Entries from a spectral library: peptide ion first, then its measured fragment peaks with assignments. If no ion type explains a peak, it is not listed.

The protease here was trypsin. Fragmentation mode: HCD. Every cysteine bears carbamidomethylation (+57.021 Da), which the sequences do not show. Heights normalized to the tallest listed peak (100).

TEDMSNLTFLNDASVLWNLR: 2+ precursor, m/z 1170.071
175.119: 18.0% (y1) / 202.084: 12.6% (int(SN)) / 228.135: 11.0% (int(NL)) / 231.098: 15.7% (b2) / 247.076: 13.7% (int(DM)) / 346.126: 64.6% (b3)
402.247: 31.7% (y3) / 588.329: 42.9% (y4) / 678.245: 15.6% (b6) / 701.412: 62.0% (y5) / 791.327: 24.2% (b7) / 800.483: 15.3% (y6)
887.513: 20.1% (y7) / 958.542: 57.7% (y8) / 1073.574: 40.0% (y9) / 1187.609: 73.7% (y10) / 1300.711: 70.6% (y11) / 1447.748: 68.6% (y12)
1548.826: 100.0% (y13) / 1661.907: 38.2% (y14) / 1775.948: 28.3% (y15)
Probability correct: 99%

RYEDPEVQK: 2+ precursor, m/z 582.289
84.045: 17.1% (immonium E-H2O) / 84.082: 21.7% (immonium K-NH3) / 101.072: 21.4% (immonium Q) / 101.108: 1.2% (immonium K) / 102.055: 10.2% (immonium E) / 112.087: 1.9% (immonium R-NH3)
129.103: 26.0% (y1-H2O) / 130.087: 19.1% (y1-NH3) / 147.113: 25.8% (y1) / 199.108: 1.5% (int(PE-CO)) / 227.103: 6.1% (int(PE)) / 228.134: 5.7% (int(VQ))
257.161: 19.0% (y2-H2O) / 258.145: 33.5% (y2-NH3) / 275.173: 13.3% (y2) / 326.172: 4.2% (int(PEV)) / 331.151: 3.3% (b5++) / 357.214: 1.3% (y3-NH3)
374.241: 8.7% (y3) / 395.674: 1.2% (b6++) / 421.221: 1.2% (a3) / 449.214: 6.2% (b3) / 454.229: 3.4% (int(PEVQ)) / 546.233: 2.9% (b4-H2O)
547.215: 10.0% (b4-NH3) / 564.242: 100.0% (b4) / 573.779: 6.6% (precursor-NH3++) / 600.336: 25.5% (y5) / 661.293: 7.9% (b5) / 762.342: 7.8% (a6)
773.305: 4.1% (b6-NH3) / 790.337: 58.6% (b6) / 861.409: 11.7% (a7) / 889.406: 25.1% (b7) / 989.464: 4.9% (y8-H2O) / 1017.463: 8.9% (b8)
Probability correct: 99%

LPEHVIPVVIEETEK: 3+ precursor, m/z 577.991
129.103: 21.6% (y1-H2O) / 130.087: 11.8% (y1-NH3) / 147.113: 25.5% (y1) / 258.146: 17.0% (y2-H2O) / 276.157: 11.0% (y2) / 296.197: 17.8% (int(PVV))
364.161: 23.7% (int(PEH)) / 377.204: 26.3% (y3) / 393.729: 18.1% (b7++) / 463.232: 32.3% (int(PEHV)) / 477.247: 28.1% (b4) / 488.235: 12.2% (y4-H2O)
506.246: 25.0% (y4) / 522.290: 12.4% (y9++) / 548.320: 37.2% (a5) / 576.315: 100.0% (b5) / 617.278: 16.2% (y5-H2O) / 635.289: 69.4% (y5)
661.406: 11.0% (a6) / 673.371: 11.1% (int(PEHVIP)) / 689.400: 93.4% (b6) / 748.373: 87.0% (y6) / 847.442: 82.7% (y7) / 885.522: 42.8% (b8)
946.509: 16.5% (y8) / 984.594: 14.1% (b9) / 1043.567: 24.1% (y9)
Probability correct: 99%

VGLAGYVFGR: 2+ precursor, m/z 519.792
72.082: 61.2% (immonium V) / 86.097: 100.0% (immonium L/I) / 120.081: 39.6% (immonium F) / 129.103: 9.3% (a2) / 136.076: 17.2% (immonium Y) / 143.118: 13.8% (int(GL-CO))
157.097: 6.2% (b2) / 158.092: 2.4% (y1-NH3) / 171.113: 10.5% (int(GL)) / 175.119: 10.0% (y1) / 242.150: 2.9% (int(GLA)) / 270.181: 7.1% (b3)
362.182: 2.5% (y3-NH3) / 379.209: 3.5% (y3) / 478.278: 5.1% (y4) / 641.340: 3.8% (y5) / 698.362: 21.4% (y6) / 769.394: 15.6% (y7)
939.506: 7.9% (y9)
Probability correct: 99%